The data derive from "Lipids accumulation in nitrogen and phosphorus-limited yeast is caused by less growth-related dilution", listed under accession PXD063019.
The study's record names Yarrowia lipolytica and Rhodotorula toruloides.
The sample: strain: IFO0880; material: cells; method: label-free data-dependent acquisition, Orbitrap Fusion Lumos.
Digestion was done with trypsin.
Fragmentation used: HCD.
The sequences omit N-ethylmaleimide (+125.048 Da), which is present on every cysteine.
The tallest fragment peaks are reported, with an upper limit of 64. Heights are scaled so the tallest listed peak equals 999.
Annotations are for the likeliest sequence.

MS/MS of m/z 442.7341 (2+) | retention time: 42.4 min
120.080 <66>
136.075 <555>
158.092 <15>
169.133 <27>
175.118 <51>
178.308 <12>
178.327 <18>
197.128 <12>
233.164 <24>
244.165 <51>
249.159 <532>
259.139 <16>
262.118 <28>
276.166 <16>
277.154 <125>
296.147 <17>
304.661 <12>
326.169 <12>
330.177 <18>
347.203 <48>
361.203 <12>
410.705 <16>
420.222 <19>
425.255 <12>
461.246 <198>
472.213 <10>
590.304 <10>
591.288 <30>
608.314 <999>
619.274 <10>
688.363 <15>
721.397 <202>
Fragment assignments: y5 = 608.31, Imm-Y = 136.08, a2 = 249.16, y6 = 721.40, y4 = 461.25, b2 = 277.15, Imm-F = 120.08, y1 = 175.12, y3 = 347.20, b5-H2O = 591.29, int(FN) = 262.12, y3-NH3 = 330.18, y5-NH3++ = 296.15, y2 = 276.17, y1-NH3 = 158.09, y5++ = 304.66, y6++ = 361.20, y5-H2O = 590.30
Candidates, best first:
1) YLFNATR (0.99)
Mods: none
Theoretical neutral mass: 883.4552 Da
Explained intensity: 92%
Cleavages seen: 6 of 6
Order taken from the database: none